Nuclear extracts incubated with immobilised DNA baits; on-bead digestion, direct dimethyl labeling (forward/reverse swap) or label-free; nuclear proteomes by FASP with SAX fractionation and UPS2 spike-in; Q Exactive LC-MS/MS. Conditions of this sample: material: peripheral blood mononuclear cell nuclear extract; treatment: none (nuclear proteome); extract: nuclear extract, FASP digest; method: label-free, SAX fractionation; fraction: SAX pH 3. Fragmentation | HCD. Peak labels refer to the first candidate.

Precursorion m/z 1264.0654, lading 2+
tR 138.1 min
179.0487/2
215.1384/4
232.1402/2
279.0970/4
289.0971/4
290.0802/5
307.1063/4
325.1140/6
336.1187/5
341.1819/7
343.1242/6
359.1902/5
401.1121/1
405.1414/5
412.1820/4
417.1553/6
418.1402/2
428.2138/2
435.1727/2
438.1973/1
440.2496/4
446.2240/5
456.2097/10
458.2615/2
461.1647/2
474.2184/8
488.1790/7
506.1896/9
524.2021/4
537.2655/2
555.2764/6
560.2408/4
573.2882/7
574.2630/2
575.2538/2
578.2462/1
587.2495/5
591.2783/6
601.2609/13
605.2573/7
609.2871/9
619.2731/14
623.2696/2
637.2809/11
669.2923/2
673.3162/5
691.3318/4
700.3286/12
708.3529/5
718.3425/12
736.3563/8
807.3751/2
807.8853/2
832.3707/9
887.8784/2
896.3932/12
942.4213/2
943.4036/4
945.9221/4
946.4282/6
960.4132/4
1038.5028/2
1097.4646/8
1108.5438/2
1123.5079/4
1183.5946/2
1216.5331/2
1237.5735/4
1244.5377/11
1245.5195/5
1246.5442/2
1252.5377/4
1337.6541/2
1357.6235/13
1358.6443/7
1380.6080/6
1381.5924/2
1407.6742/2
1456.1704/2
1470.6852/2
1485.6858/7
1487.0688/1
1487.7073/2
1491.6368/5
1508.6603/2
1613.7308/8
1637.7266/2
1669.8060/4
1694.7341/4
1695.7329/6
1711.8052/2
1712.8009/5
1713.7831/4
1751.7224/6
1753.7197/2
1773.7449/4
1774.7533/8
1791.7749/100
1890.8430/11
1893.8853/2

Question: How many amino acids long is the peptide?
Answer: Number of residues: 22.

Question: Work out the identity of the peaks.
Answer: 179.0487 [y1], 307.1063 [y2], 435.1727 [y3], 832.3707 [y6], 1123.5079 [y8], 1252.5377 [y9], 1380.6080 [y11], 1508.6603 [y12], 1637.7266 [y13], 1694.7341 [y14], 1791.7749 [y15], 896.3932 [y15 2+], 1890.8430 [y16], 945.9221 [y16 2+], 279.0970 [b2], 336.1187 [b3], 524.2021 [b5], 637.2809 [b6], 736.3563 [b7], 1695.7329 [b16], 289.0971 [y2-H2O], 290.0802 [y2-NH3], 417.1553 [y3-H2O], 418.1402 [y3-NH3], 943.4036 [y7-NH3], 1491.6368 [y12-NH3], 1773.7449 [y15-H2O], 1774.7533 [y15-NH3], 887.8784 [y15-NH3 2+], 405.1414 [b4-H2O], 506.1896 [b5-H2O], 619.2731 [b6-H2O], 718.3425 [b7-H2O], 609.2871 [a6], 708.3529 [a7], 215.1384 [internal TI], 359.1902 [internal GSTI], 412.1820 [internal PGEQ], 946.4282 [y16 2+ M+1]

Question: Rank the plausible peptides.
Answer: YDGSTIVPGEQGAEYQHFIQQC(cam)
Estimated confidence: 0.99
Other contenders: none close